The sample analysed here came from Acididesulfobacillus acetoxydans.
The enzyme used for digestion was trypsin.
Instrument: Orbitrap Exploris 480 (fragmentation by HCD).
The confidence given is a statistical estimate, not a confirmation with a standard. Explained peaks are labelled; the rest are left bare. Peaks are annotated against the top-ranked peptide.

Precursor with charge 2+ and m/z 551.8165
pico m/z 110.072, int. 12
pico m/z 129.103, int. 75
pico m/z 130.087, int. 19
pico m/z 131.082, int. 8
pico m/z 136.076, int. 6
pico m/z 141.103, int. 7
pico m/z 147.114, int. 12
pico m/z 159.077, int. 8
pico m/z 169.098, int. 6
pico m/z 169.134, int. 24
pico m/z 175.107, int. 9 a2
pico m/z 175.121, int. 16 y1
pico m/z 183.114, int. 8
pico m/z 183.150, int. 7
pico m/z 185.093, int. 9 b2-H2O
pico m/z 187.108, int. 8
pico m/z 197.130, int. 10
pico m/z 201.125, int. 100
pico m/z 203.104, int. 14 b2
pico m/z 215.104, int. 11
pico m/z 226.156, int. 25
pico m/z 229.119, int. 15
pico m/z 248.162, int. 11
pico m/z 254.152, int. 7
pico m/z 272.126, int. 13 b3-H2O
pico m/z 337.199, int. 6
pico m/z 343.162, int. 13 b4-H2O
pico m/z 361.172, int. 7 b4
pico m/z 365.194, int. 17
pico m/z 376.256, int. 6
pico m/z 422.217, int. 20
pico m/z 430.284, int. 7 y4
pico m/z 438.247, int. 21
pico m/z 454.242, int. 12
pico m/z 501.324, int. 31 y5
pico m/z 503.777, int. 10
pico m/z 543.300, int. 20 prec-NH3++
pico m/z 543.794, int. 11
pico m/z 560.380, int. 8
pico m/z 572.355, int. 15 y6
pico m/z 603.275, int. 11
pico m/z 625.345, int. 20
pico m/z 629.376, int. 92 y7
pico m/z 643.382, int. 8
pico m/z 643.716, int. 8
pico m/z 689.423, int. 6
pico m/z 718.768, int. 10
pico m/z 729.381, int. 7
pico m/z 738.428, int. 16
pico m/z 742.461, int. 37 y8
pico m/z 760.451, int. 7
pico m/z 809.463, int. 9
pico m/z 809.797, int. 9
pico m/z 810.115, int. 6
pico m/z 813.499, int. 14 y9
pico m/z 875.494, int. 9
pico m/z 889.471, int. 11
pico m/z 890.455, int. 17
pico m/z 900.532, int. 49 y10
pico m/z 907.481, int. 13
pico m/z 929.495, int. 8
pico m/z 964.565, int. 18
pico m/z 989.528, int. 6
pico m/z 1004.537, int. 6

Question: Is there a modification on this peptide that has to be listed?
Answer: No, there is none to report.

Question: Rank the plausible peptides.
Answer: TTSALGAALAAR
Conf.: 0.99

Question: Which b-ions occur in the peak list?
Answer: b2 and b4.

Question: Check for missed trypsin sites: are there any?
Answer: The peptide contains none.

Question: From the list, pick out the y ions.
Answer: y1, y4, y5, y6, y7, y8, y9 and y10.

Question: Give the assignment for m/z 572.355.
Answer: The m/z 572.355 peak is y6, meaning the last 6 residues (AALAAR), charge 1+.